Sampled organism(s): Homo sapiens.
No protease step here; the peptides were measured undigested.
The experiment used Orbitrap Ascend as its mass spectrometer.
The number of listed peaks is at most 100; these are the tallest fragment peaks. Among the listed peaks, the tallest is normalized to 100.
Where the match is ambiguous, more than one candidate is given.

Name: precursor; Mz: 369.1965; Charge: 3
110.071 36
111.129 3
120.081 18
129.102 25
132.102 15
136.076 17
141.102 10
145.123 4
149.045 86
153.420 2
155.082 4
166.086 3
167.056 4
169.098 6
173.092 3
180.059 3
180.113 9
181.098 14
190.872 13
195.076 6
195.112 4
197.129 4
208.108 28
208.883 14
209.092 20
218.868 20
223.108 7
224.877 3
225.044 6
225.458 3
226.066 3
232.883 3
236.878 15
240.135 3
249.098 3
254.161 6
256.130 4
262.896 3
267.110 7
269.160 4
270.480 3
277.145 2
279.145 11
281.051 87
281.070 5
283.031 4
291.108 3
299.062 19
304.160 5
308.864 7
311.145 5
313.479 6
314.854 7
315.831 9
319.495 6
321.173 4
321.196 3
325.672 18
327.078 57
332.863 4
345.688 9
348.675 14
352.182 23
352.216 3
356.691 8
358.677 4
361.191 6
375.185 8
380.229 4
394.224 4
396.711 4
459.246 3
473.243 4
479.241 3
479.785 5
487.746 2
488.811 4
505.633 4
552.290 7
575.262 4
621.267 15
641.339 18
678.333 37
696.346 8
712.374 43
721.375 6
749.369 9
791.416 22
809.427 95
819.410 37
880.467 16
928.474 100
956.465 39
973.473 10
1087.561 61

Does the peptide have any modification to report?
No, none to report.

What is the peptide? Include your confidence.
{"QPAPASREHL": "near certain, 99%"}

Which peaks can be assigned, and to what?
132.10 y1 +L, 269.16 y2 +H, 641.34 y5 +SRE, 321.17 y5++, 712.37 y6 +A, 356.69 y6++, 809.43 y7 +P, 270.48 y7+++, 880.47 y8 +A, 487.75 b9++, 791.42 y7-H2O, 208.11 b2-H2O, 209.09 b2-NH3, 279.15 b3-H2O, 345.69 b7-H2O++, 819.41 b8-H2O, 956.47 b9-H2O, 240.14 int(APA), 256.13 int(PAS), 678.33 int(PASREH), 110.07 imm. H